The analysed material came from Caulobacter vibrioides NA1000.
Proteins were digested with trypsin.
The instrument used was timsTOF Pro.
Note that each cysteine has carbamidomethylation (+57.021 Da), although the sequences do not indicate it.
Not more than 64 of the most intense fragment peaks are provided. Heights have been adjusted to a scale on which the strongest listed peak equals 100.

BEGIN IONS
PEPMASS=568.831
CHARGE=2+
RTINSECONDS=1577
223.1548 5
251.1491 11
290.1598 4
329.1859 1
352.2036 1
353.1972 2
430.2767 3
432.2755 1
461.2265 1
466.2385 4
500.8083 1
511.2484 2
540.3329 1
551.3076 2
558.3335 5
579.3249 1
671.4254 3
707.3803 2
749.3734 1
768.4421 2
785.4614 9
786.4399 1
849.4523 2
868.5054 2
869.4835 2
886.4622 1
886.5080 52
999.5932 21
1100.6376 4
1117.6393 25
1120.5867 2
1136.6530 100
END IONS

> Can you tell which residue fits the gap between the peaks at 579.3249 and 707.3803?
It works out to 128.0554, which fits glutamine (Q) (residue mass 128.0586).

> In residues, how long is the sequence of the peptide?
10 residues long.

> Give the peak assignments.
mz,ion
223.1548,a2
251.1491,b2
430.2767,y4
466.2385,b4
558.3335,y5
579.3249,b5
671.4254,y6
707.3803,b6
768.4421,y7-NH3
785.4614,y7
849.4523,b8
868.5054,y8-H2O
869.4835,y8-NH3
886.5080,y8
999.5932,y9
1136.6530,prec

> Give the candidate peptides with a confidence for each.
HLTNIQAALR (0.99)

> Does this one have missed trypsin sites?
None were missed.

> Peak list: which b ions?
b2, b4, b5, b6 and b8.